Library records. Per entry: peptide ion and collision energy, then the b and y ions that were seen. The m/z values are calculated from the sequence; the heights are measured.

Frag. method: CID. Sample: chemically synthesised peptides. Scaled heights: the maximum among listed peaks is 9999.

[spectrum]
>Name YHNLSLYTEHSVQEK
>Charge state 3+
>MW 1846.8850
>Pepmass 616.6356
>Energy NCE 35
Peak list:
(1444.686, 6)[b12] (1433.727, 2)[y12] (1320.643, 120)[y11] (1258.585, 12)[b10] (1233.611, 70)[y10] (1121.526, 389)[b9] (1120.527, 326)[y9] (992.484, 73)[b8]
(957.464, 546)[y8] (891.436, 235)[b7] (856.416, 355)[y7] (851.397, 595)[b14(2+)] (842.918, 566)[y14(2+)] (786.876, 412)[b13(2+)] (774.389, 9999)[y13(2+)] (728.373, 719)[b6]
(727.373, 846)[y6] (722.846, 173)[b12(2+)] (717.367, 1615)[y12(2+)] (673.312, 180)[b11(2+)] (660.825, 1352)[y11(2+)] (629.796, 201)[b10(2+)] (590.314, 1023)[y5] (561.267, 444)[b9(2+)]
(560.767, 444)[y9(2+)] (528.257, 291)[b4] (503.282, 231)[y4] (496.745, 57)[b8(2+)] (479.235, 452)[y8(2+)] (446.222, 9)[b7(2+)] (428.712, 89)[y7(2+)] (415.172, 449)[b3]
(404.214, 123)[y3] (364.690, 585)[b6(2+)] (364.190, 585)[y6(2+)] (301.130, 2702)[b2] (276.155, 114)[y2] (252.145, 35)[y4(2+)]

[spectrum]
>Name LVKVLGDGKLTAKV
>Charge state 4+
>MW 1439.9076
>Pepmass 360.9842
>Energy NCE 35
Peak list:
(1001.599, 1)[y10] (910.572, 3)[b9] (888.515, 20)[y9] (831.493, 8)[y8] (782.477, 23)[b8] (725.456, 118)[b7] (716.466, 42)[y7] (664.419, 6)[y13(2+)]
(662.422, 2)[b13(2+)] (659.445, 12)[y6] (614.885, 478)[y12(2+)] (610.429, 51)[b6] (598.374, 131)[b12(2+)] (562.856, 17)[b11(2+)] (553.407, 354)[b5] (550.837, 4995)[y11(2+)]
(531.350, 1213)[y5] (512.332, 53)[b10(2+)] (501.303, 1166)[y10(2+)] (455.790, 407)[b9(2+)] (444.761, 9999)[y9(2+)] (441.950, 460)[b13(3+)] (440.323, 794)[b4] (418.266, 1156)[y4]
(399.252, 291)[b12(3+)] (391.742, 8)[b8(2+)] (375.573, 46)[b11(3+)] (367.561, 120)[y11(3+)] (358.737, 70)[y7(2+)] (341.255, 485)[b3] (334.538, 701)[y10(3+)] (330.226, 72)[y6(2+)]
(317.218, 409)[y3] (305.718, 97)[b6(2+)] (304.196, 121)[b9(3+)] (277.836, 297)[y8(3+)] (277.207, 624)[b5(2+)] (246.181, 196)[y2] (239.494, 5)[y7(3+)] (220.665, 39)[b4(2+)]
(220.487, 39)[y6(3+)] (213.160, 1803)[b2] (209.637, 60)[y4(2+)] (171.131, 36)[b3(2+)] (159.113, 3)[y3(2+)] (123.594, 4)[y2(2+)] (118.086, 219)[y1]

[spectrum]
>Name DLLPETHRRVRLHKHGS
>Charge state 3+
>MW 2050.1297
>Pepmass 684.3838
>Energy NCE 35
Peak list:
(1483.847, 5)[y12] (1373.776, 10)[b11] (1217.675, 5)[b10] (1089.639, 30)[y9] (973.551, 161)[b16(2+)] (968.559, 41)[y16(2+)] (962.505, 139)[b8] (945.040, 100)[b15(2+)]
(933.538, 295)[y8] (912.017, 850)[y15(2+)] (876.511, 3945)[b14(2+)] (855.475, 9999)[y14(2+)] (834.469, 1347)[y7] (812.463, 2327)[b13(2+)] (806.948, 176)[y13(2+)] (743.934, 474)[b12(2+)]
(742.427, 2163)[y12(2+)] (691.903, 160)[y11(2+)] (687.392, 54)[b11(2+)] (678.368, 384)[y6] (623.374, 311)[y10(2+)] (609.341, 440)[b10(2+)] (568.298, 207)[b5] (565.284, 2642)[y5]
(545.323, 562)[y9(2+)] (481.756, 31)[b8(2+)] (467.272, 13)[y8(2+)] (439.255, 35)[b4] (428.225, 215)[y4] (403.706, 14)[b7(2+)] (342.202, 286)[b3] (300.130, 1421)[y3]
(283.146, 42)[y5(2+)] (229.118, 833)[b2]

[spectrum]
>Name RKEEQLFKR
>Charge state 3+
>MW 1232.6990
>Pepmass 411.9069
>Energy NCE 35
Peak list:
(1077.605, 11)[y8] (949.510, 13)[y7] (931.500, 234)[b7] (820.468, 70)[y6] (784.431, 130)[b6] (691.425, 204)[y5] (671.347, 252)[b5] (563.366, 1509)[y4]
(543.289, 1234)[b4] (539.306, 611)[y8(2+)] (530.301, 968)[b8(2+)] (466.253, 9999)[b7(2+)] (450.282, 2510)[y3] (414.246, 18)[b3] (392.719, 3083)[b6(2+)] (346.216, 740)[y5(2+)]
(336.177, 289)[b5(2+)] (303.214, 3164)[y2] (285.203, 488)[b2] (282.187, 412)[y4(2+)] (272.148, 267)[b4(2+)] (225.645, 320)[y3(2+)] (207.627, 92)[b3(2+)] (175.119, 2023)[y1]
(152.111, 67)[y2(2+)] (143.105, 49)[b2(2+)]

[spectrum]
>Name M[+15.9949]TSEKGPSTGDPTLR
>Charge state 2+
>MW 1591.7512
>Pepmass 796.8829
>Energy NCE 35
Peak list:
(1445.723, 19)[y14] (1418.647, 179)[b14] (1344.675, 127)[y13] (1305.563, 27)[b13] (1257.643, 169)[y12] (1204.515, 6)[b12] (1128.601, 670)[y11] (1107.462, 6450)[b11]
(1000.506, 5078)[y10] (992.435, 41)[b10] (943.484, 1836)[y9] (935.414, 119)[b9] (846.432, 124)[y8] (834.366, 91)[b8] (759.400, 312)[y7] (747.334, 330)[b7]
(723.365, 186)[y14(2+)] (672.841, 490)[y13(2+)] (658.352, 425)[y6] (653.285, 31)[b13(2+)] (650.281, 676)[b6] (629.325, 153)[y12(2+)] (601.330, 64)[y5] (593.260, 482)[b5]
(564.804, 678)[y11(2+)] (554.235, 33)[b11(2+)] (496.721, 18)[b10(2+)] (486.303, 9999)[y4] (472.246, 36)[y9(2+)] (468.211, 521)[b9(2+)] (465.165, 425)[b4] (417.687, 7)[b8(2+)]
(389.251, 33)[y3] (380.203, 15)[y7(2+)] (374.171, 14)[b7(2+)] (336.122, 74)[b3] (288.203, 39)[y2] (249.090, 247)[b2]

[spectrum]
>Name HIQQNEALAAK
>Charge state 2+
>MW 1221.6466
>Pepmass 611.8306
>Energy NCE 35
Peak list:
(1085.595, 1534)[y10] (1076.548, 1539)[b10] (1005.511, 1669)[b9] (972.511, 9999)[y9] (934.474, 1543)[b8] (844.452, 2088)[y8] (821.390, 1623)[b7] (750.353, 976)[b6]
(716.394, 914)[y7] (621.310, 188)[b5] (543.301, 962)[y10(2+)] (538.778, 117)[b10(2+)] (507.267, 604)[b4] (503.259, 656)[b9(2+)] (486.759, 248)[y9(2+)] (473.308, 1311)[y5]
(467.741, 1644)[b8(2+)] (422.730, 54)[y8(2+)] (411.199, 1196)[b7(2+)] (402.271, 905)[y4] (379.209, 164)[b3] (375.680, 311)[b6(2+)] (358.701, 42)[y7(2+)] (311.159, 22)[b5(2+)]
(289.187, 1197)[y3] (251.150, 4033)[b2] (218.150, 667)[y2]

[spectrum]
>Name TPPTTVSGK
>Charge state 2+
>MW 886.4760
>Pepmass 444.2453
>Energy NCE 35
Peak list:
(786.436, 90)[y8] (741.378, 87)[b8] (689.383, 9999)[y7] (684.356, 53)[b7] (597.324, 99)[b6] (592.330, 402)[y6] (498.256, 33)[b5] (491.282, 171)[y5]
(397.208, 66)[b4] (393.721, 4238)[y8(2+)] (390.235, 231)[y4] (345.195, 3913)[y7(2+)] (296.160, 110)[b3] (291.166, 176)[y3] (204.134, 67)[y2] (199.108, 1825)[b2]
(147.113, 33)[y1]

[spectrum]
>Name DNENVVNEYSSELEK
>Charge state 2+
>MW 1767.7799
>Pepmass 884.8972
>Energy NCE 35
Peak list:
(1653.760, 13)[y14] (1622.682, 767)[b14] (1539.717, 136)[y13] (1493.639, 499)[b13] (1410.675, 1161)[y12] (1380.555, 584)[b12] (1296.632, 1210)[y11] (1251.512, 178)[b11]
(1197.563, 9999)[y10] (1164.480, 748)[b10] (1098.495, 8764)[y9] (1077.448, 1129)[b9] (984.452, 2132)[y8] (914.385, 1289)[b8] (855.409, 3776)[y7] (827.384, 479)[y14(2+)]
(785.342, 853)[b7] (770.362, 893)[y13(2+)] (705.841, 390)[y12(2+)] (692.346, 3457)[y6] (671.299, 2033)[b6] (605.314, 1647)[y5] (599.285, 76)[y10(2+)] (572.231, 4506)[b5]
(549.751, 50)[y9(2+)] (518.282, 694)[y4] (492.730, 112)[y8(2+)] (473.163, 707)[b4] (428.208, 173)[y7(2+)] (389.239, 842)[y3] (359.120, 371)[b3] (276.155, 218)[y2]